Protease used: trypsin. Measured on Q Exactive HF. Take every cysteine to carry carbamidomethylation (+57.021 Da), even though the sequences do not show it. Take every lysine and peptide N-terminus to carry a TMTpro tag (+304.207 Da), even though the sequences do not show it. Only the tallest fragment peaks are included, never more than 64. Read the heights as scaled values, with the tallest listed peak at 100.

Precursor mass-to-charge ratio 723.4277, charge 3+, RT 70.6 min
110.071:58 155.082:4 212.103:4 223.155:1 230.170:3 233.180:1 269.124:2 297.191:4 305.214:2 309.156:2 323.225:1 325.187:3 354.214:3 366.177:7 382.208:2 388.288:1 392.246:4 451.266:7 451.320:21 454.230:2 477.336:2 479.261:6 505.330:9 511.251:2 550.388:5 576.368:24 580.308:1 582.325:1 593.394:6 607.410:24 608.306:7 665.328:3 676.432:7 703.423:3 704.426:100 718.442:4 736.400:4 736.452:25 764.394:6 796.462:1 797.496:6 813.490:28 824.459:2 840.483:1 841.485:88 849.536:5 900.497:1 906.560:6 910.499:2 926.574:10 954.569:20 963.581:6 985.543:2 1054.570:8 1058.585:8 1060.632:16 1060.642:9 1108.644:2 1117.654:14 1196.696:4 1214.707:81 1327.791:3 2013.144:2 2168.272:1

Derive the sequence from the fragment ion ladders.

Taking the precursor at m/z 723.4277 with its charge of 3+, we get a neutral mass of 2167.261 Da.

y ions in order from the C-terminus, measured from water plus a proton (19.018):
y1 451.320: +432.302 = K(+304.21)
y2 550.388: +99.068 = V
y3 607.410: +57.022 = G
y4 736.452: +129.042 = E
y5 849.536: +113.084 = L/I
y6 906.560: +57.024 = G
y7 963.581: +57.021 = G
y8 1060.632: +97.051 = P
y9 1117.654: +57.022 = G
y10 1214.707: +97.053 = P
y11 1327.791: +113.084 = L/I
End of the y ladder to MH+: 840.48 = a gap that this step does not resolve

Take a proton (1.007) as the start and read the b series from the N-terminus:
b1 392.246: +391.239 = S with the terminal +304.21
b2 505.330: +113.084 = L/I
b3 576.368: +71.038 = A
b4 704.426: +128.058 = Q
b5 841.485: +137.059 = H
b6 954.569: +113.084 = L/I
b8 1108.644: +154.075 = a gap (could be G + P, in either order)

The spectrum is assigned to SLAQHIPGPGGIEGVK, calculated mass 2167.261 Da. The masses do not tell L from I, so that choice is not read from the ladders.

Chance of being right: 0.99
Peak labels: 704.426 b4, 841.485 b5, 1214.707 y10, 110.071 imm(H), 813.490 a5, 736.452 y4, 607.410 y3, 576.368 b3, 451.320 y1, 954.569 b6, 1060.632 y8, 1117.654 y9, 926.574 a6, 505.330 b2, 676.432 a4, 366.177 int(PGPGG), 906.560 y6, 963.581 y7, 479.261 int(PGPGGI), 849.536 y5, 550.388 y2, 1196.696 y10-H2O, 718.442 y4-H2O, 392.246 b1, 155.082 int(PG), 212.103 int(GPG), 1327.791 y11, 325.187 int(PGGI), 309.156 int(PGPG), 454.230 int(PGGIE), 269.124 int(GPGG), 824.459 b5-NH3, 511.251 int(PGGIEG), 305.214 tag ion, 1108.644 b8, 477.336 a2, 2168.272 precursor